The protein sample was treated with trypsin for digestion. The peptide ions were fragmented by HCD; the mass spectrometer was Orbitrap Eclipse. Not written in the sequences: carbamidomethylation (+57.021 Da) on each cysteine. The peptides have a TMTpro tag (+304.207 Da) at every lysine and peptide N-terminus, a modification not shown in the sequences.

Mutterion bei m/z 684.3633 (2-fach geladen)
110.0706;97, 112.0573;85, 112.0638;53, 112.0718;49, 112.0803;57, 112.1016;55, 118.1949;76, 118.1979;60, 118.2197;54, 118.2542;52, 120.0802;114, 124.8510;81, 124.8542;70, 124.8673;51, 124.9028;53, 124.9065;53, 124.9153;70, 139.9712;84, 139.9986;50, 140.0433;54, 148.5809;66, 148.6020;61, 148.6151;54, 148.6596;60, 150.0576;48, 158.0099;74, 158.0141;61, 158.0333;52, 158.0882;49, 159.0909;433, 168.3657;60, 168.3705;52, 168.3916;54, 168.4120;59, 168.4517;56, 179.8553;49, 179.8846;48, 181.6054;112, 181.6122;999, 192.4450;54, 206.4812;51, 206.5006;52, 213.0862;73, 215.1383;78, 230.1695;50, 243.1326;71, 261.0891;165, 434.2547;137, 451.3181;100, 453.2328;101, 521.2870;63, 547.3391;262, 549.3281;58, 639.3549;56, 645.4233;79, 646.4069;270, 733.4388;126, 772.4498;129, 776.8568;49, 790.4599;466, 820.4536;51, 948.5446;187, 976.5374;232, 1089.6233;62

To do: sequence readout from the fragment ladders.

The precursor ion (m/z 684.3633, charge 2+) has a neutral mass of 1366.712 Da.

b series, N-terminal residue first, counted from a proton (1.007):
b1 434.2547: +433.2474 = E with the terminal +304.21
b2 547.3391: +113.0844 = L/I
b3 646.4069: +99.0678 = V
b4 733.4388: +87.0319 = S
b5 790.4599: +57.0211 = G
b6 976.5374: +186.0775 = W
b7 1089.6233: +113.0859 = L/I
Last b ion to MH+ minus water: 260.09 = a gap consistent with E + M

What the steps support is ELVSGWL[260.09]; they leave the rest open. Leu and Ile weigh the same, so both are written L.

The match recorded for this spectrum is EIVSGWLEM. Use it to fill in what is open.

EM weighs 260.083, for the gap of 260.09.
The peptide's calculated mass is 1366.713 Da.

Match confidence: 0.99
Peak annotations: 790.4599 b5; 159.0909 imm(W); 646.4069 b3; 547.3391 b2; 976.5374 b6; 948.5446 a6; 261.0891 y2-H2O; 434.2547 b1; 772.4498 b5-H2O; 733.4388 b4; 1089.6233 b7; 150.0576 y1